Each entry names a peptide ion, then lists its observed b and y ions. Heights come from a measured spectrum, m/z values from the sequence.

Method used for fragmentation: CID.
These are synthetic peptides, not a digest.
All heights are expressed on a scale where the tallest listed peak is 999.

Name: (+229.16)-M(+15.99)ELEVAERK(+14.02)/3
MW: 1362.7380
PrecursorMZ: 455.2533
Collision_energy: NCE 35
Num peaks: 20
159.118 490 y2++
161.128 70 y1+
223.640 50 y3++
259.158 130 y4++
308.692 929 y5++
317.230 280 y2+
373.214 190 y6++
377.206 110 b1+
429.756 539 y7++
446.272 999 y3+
494.277 40 y8++
506.248 380 b2+
517.309 480 y4+
602.316 270 b8++
616.378 230 y5+
619.332 170 b3+
745.420 90 y6+
748.375 509 b4+
847.443 70 b5+
1047.523 230 b7+

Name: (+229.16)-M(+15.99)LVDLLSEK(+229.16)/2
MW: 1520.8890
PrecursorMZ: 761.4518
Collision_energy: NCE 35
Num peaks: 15
376.276 333 y1+
377.206 222 b1+
490.290 111 b2+
505.318 111 y2+
589.358 222 b3+
592.350 333 y3+
704.385 555 b4+
705.434 444 y4+
817.469 111 b5+
818.518 999 y5+
930.553 111 b6+
933.545 333 y6+
1032.614 111 y7+
1145.698 111 y8+
1146.628 222 b8+

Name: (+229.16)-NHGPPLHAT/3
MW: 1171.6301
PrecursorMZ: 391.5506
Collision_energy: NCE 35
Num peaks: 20
120.066 22 y1+
191.103 67 y2+
221.126 11 y4++
241.140 389 b2++
269.650 588 b3++
318.179 300 y6++
328.162 999 y3+
344.213 155 b1+
346.690 366 y7++
366.703 155 b5++
415.219 22 y8++
423.245 278 b6++
441.246 33 y4+
481.272 333 b2+
491.775 622 b7++
527.293 178 b8++
538.298 533 y5+
635.351 211 y6+
692.373 55 y7+
845.483 22 b6+

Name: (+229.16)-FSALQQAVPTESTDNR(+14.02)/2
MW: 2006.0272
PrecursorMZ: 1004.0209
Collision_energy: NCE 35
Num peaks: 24
303.178 110 y2+
377.239 50 b1+
464.271 60 b2+
535.308 110 b3+
606.284 100 y5+
648.392 150 b4+
735.327 20 y6+
776.450 200 b5+
836.374 20 y7+
904.509 250 b6+
933.427 999 y8+
975.546 440 b7+
1032.496 160 y9+
1074.615 919 b8+
1103.533 150 y10+
1231.591 90 y11+
1272.715 20 b10+
1359.650 70 y12+
1401.758 60 b11+
1472.734 70 y13+
1543.771 40 y14+
1630.803 50 y15+
1704.864 140 b14+
1818.907 20 b15+

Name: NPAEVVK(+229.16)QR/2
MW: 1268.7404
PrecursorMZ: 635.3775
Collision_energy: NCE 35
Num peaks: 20
212.103 171 b2+
283.140 122 b3+
303.178 146 y2+
380.256 73 y4++
412.183 317 b4+
429.790 999 y5++
484.292 122 b7++
494.311 317 y6++
511.251 341 b5+
529.830 828 y7++
548.322 317 b8++
578.356 950 y8++
610.320 463 b6+
660.435 366 y3+
759.504 609 y4+
858.572 439 y5+
967.577 195 b7+
987.615 487 y6+
1058.652 122 y7+
1095.636 536 b8+

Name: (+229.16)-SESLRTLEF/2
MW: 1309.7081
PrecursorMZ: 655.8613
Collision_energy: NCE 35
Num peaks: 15
317.202 50 b1+
401.735 150 b5++
446.245 150 b2+
452.258 90 b6++
509.261 150 y4+
533.277 80 b3+
573.322 999 b8++
646.361 310 b4+
665.362 30 y5+
778.446 30 y6+
802.462 20 b5+
865.478 170 y7+
994.520 50 y8+
1016.594 20 b7+
1145.636 10 b8+

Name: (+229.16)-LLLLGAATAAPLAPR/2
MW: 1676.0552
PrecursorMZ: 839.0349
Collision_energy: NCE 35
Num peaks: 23
272.172 20 y2+
343.209 280 y3+
456.293 450 y4+
553.346 240 y5+
554.827 50 y12++
569.422 589 b3+
624.383 140 y6+
682.506 450 b4+
695.420 120 y7+
739.528 240 b5+
796.468 220 y8+
810.565 240 b6+
867.505 280 y9+
881.602 210 b7+
938.542 230 y10+
982.650 110 b8+
995.563 999 y11+
1053.687 50 b9+
1108.647 599 y12+
1124.724 290 b10+
1221.777 360 b11+
1334.815 290 y14+
1405.898 30 b13+

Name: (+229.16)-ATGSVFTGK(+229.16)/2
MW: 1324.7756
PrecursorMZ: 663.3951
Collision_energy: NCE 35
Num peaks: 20
301.207 280 b1+
376.276 569 y1+
390.744 10 y5++
402.255 180 b2+
433.297 310 y2+
434.260 100 y6++
459.276 120 b3+
462.771 40 y7++
513.295 60 y8++
534.345 380 y3+
546.308 270 b4+
645.377 999 b5+
681.413 509 y4+
780.482 190 y5+
792.445 260 b6+
867.514 130 y6+
893.493 210 b7+
924.535 270 y7+
950.514 120 b8+
1025.583 390 y8+

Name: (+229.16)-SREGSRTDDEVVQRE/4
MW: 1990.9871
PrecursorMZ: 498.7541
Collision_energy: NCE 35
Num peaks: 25
237.155 30 b2++
301.677 30 b3++
304.162 10 y2+
335.188 10 b7+++
373.703 809 b5++
380.203 10 y6++
411.872 999 b9+++
432.220 70 y3+
445.216 50 y11+++
454.886 260 b10+++
487.909 100 b11+++
520.932 80 b12+++
531.289 140 y4+
559.791 20 b8++
563.618 80 b13+++
617.305 30 b9++
630.357 100 y5+
659.367 30 b4+
681.826 20 b10++
695.831 30 y12++
731.360 40 b11++
759.400 200 y6+
760.353 110 y13++
780.894 20 b12++
874.427 120 y7+